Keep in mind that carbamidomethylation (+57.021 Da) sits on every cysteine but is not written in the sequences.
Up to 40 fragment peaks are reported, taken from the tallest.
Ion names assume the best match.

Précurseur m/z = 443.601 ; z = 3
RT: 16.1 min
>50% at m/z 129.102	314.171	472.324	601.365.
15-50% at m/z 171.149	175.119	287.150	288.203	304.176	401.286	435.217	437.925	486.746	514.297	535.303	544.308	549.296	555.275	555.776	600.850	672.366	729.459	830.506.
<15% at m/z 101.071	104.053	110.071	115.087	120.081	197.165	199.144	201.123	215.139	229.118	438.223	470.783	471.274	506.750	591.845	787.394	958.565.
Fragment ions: y5 = 601.365 | y4 = 472.324 | int. EAL = 314.171 | y10(2+) = 600.850 | y1 = 175.119 | prec-NH3(3+) = 437.925 | y9-H2O(2+) = 535.303 | y7 = 830.506 | y6 = 729.459 | y2 = 288.203 | y9(2+) = 544.308 | y3 = 401.286 | y8-NH3(2+) = 471.274 | y8 = 958.565 | y8-H2O(2+) = 470.783 | y10-H2O(2+) = 591.845 | imm Q = 101.071
Best match: KLEQTKEALLR, 0.99
Mods: none
Share of listed intensity explained: 51%
Cleavages seen: 10 of 10
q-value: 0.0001
Protein match: Inter-alpha-trypsin inhibitor heavy chain H3 (ITIH3, Q06033)
Position in protein: 299-309
Observed mass: 1327.781 Da

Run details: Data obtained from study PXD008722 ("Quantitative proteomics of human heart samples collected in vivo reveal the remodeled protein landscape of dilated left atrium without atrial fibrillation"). The sample originates from Homo sapiens. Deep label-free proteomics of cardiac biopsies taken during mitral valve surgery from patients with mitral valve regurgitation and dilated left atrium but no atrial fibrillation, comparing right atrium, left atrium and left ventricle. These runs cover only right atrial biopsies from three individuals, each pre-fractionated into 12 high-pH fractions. Sample details: material: right atrium biopsy; clinical group: mitral valve regurgitation; fraction: 9. The protein sample was treated with trypsin for digestion. Setup: Q Exactive, HCD.